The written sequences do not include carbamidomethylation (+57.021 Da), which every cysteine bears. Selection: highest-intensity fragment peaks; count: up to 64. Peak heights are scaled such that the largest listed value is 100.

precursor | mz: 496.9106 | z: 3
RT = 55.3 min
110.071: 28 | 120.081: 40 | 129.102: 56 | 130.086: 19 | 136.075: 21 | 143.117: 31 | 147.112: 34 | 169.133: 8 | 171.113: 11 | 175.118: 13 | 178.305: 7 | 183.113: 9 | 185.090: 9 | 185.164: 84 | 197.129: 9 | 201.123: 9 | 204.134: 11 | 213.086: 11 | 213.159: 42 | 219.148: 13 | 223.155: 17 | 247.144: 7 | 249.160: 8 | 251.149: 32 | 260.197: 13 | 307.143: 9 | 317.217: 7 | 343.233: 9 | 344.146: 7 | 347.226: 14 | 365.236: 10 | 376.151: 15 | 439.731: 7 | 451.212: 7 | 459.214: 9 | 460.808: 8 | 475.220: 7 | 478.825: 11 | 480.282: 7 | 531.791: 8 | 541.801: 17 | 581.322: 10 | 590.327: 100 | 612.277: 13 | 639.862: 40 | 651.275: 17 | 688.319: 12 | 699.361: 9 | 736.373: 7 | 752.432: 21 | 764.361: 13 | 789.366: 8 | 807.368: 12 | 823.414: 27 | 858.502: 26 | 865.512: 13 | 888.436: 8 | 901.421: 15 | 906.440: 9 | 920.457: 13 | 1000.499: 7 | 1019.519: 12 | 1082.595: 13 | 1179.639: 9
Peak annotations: immonium H 110.071, y1-H2O 129.102, y1-NH3 130.086, immonium Y 136.075, y1 147.112, y2 307.143, y7 2+ 451.212, y11 3+ 459.214, y5 651.275, y11 2+ 688.319, y6 764.361, y7 901.421
Likeliest peptide: IPDYVHISQECK
Confidence: 0.99
Modifications: only the fixed ones | Elemental formula: C65H101N17O21S | Theoretical neutral mass: 1487.7079 Da | Mass error: +1.4 ppm | Share of listed intensity explained: 22% | Bond coverage: 6 of 11 | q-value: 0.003 | Measured neutral mass: 1487.710 Da | Order taken from the database: P2-V5, S8-E10
Looks chimeric with: LVVPSHGQNSVLLK (3+), giving b2 213.159, y2 260.197, y8 858.502, b10 1019.519, y10 1082.595, y11 1179.639

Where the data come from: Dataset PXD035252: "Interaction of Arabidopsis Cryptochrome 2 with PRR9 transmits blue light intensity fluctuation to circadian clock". The sample under study is from Arabidopsis thaliana. Digest: trypsin. The mass spectrometer used was Orbitrap Fusion Lumos, with HCD as the fragmentation method.